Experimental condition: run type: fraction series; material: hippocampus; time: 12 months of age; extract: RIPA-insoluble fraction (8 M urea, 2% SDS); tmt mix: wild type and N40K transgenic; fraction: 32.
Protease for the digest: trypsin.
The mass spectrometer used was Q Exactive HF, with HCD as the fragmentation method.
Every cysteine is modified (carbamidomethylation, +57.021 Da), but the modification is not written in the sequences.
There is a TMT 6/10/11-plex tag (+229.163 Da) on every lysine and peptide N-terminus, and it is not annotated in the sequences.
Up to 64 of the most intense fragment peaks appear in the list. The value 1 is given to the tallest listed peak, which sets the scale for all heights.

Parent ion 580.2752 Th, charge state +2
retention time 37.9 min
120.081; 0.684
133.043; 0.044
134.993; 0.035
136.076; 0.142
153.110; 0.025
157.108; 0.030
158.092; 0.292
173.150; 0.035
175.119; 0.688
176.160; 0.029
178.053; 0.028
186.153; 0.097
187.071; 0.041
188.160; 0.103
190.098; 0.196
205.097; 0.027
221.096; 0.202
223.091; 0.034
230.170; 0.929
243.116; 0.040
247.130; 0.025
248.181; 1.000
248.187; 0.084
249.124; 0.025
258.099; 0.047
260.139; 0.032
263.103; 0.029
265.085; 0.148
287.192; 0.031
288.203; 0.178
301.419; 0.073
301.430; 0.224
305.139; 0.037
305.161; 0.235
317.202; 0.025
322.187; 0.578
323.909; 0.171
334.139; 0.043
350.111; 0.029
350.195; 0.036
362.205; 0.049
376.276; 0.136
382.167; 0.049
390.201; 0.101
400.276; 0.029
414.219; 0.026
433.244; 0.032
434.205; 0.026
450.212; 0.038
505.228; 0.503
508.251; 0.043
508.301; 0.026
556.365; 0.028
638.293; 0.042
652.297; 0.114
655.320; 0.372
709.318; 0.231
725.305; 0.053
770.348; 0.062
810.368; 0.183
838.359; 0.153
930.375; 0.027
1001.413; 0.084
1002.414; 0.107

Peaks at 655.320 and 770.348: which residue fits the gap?
A difference of 115.028 is observed; it matches aspartate (D), residue mass 115.027.

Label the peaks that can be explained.
230.170 = cleaved tag; 175.119 = y1; 120.081 = imm. F; 322.187 = y2; 505.228 = b2; 655.320 = y5; 158.092 = y1-NH3; 305.161 = y2-NH3; 709.318 = b4; 810.368 = a5; 838.359 = b5; 652.297 = b3; 390.201 = b1; 770.348 = y6; 362.205 = a1; 133.043 = imm. C(cam); 334.139 = int(FGE); 508.251 = y4; 638.293 = y5-NH3; 187.071 = int(GE); 157.108 = y1-H2O; 263.103 = int(DF); 205.097 = int(FG); 434.205 = y3-NH3

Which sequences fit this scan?
CDFGEFR
Match probability: 0.99

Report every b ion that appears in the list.
b1, b2, b3, b4 and b5.